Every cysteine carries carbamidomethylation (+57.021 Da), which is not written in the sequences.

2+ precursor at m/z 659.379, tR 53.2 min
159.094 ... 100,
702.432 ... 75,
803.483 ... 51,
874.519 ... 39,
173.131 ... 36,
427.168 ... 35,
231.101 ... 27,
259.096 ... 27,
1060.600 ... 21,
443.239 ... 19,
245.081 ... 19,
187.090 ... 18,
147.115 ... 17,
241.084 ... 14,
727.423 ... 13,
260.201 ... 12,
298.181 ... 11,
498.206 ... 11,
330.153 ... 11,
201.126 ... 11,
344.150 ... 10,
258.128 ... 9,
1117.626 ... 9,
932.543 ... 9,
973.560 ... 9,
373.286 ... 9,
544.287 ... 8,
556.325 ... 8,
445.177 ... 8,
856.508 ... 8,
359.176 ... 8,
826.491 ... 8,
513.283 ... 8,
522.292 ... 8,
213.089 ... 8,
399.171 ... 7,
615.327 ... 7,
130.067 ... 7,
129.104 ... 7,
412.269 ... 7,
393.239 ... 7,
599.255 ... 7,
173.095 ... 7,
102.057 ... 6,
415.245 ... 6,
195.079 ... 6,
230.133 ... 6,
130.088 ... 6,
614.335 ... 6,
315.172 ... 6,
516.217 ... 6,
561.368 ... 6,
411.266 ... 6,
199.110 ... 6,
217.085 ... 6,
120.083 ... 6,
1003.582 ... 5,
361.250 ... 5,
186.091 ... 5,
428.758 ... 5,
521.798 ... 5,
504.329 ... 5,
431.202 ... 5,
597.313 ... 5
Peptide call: SINAEEISTIIK, 99%
Calculated monoisotopic mass: 1316.7187 Da
Share of listed intensity explained: 16%
Backbone bonds with an ion: 7 of 11
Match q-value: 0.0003
Source protein: ATP synthase subunit alpha (atpA, A0A1D2K0N9)
Protein positions: 2-13
Species: Brochothrix thermosphacta
Neutral mass: 1316.743 Da
Residues the ladder does not order: S1-I2, E5-I7, S8-T9
Fragment annotation: immonium E at 102.06, y1-H2O at 129.10, y1-NH3 at 130.09, y1 at 147.12, a2 at 173.13, b2 at 201.13, y2 at 260.20, b3 at 315.17, y3 at 373.29, y5 at 561.37, y8 at 932.54, y9 at 1003.58, y10 at 1117.63
Apparently also in the isolation window: EEWATPTMIIK, charge 2, m/z 659.85; its peaks: b2 at 259.10, b3 at 445.18, y4 at 504.33, b4 at 516.22, y6 at 702.43, y7 at 803.48, y8 at 874.52, y9 at 1060.60

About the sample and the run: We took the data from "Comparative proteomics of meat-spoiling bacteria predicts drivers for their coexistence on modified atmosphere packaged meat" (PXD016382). The sample: material: bacterial cells; medium: meat simulation medium; time: exponential growth phase. The protein sample was treated with trypsin for digestion. Instrument = Q Exactive HF-X; fragmentation = HCD.